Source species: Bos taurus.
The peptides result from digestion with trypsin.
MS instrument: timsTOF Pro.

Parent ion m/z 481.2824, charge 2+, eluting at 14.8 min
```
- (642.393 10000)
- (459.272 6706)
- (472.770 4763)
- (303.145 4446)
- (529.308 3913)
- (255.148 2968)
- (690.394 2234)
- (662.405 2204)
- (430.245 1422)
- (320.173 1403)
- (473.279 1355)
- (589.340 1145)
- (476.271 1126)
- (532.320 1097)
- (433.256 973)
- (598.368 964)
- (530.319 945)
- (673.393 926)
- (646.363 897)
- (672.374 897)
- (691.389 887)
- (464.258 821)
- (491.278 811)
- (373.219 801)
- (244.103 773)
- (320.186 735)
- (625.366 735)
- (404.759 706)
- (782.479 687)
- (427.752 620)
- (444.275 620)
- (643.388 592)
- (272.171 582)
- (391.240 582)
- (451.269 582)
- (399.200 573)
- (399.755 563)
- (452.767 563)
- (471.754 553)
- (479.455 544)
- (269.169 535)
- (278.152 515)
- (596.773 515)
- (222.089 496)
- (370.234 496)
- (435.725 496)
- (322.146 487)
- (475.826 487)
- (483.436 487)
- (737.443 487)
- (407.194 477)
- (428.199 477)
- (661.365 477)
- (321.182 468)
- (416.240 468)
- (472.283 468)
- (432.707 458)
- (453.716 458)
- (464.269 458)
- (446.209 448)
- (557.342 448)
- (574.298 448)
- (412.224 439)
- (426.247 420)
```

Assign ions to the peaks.
- y2, 272.17
- y3, 373.22
- y4, 430.25
- y5, 529.31
- y6, 642.39
- y7²⁺, 399.76
- b2, 320.17
- b3, 433.26
- b4, 532.32
- b5, 589.34
- b6, 690.39
- y2-NH3, 255.15
- y4-H2O, 412.22
- y6-NH3, 625.37
- y7-NH3²⁺, 391.24
- b2-NH3, 303.15
- b6-H2O, 672.37
- parent-H2O²⁺, 472.28
- parent-NH3²⁺, 472.77

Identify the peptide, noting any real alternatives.
YRLVGTPR
Confidence: very strong

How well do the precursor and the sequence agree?
Theoretical m/z = 481.2825, thus error = -0.3 ppm.

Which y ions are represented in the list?
y2, y3, y4, y5, y6 and y7.

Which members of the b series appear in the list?
b2, b3, b4, b5 and b6.

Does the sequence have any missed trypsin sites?
n = 1; after R2.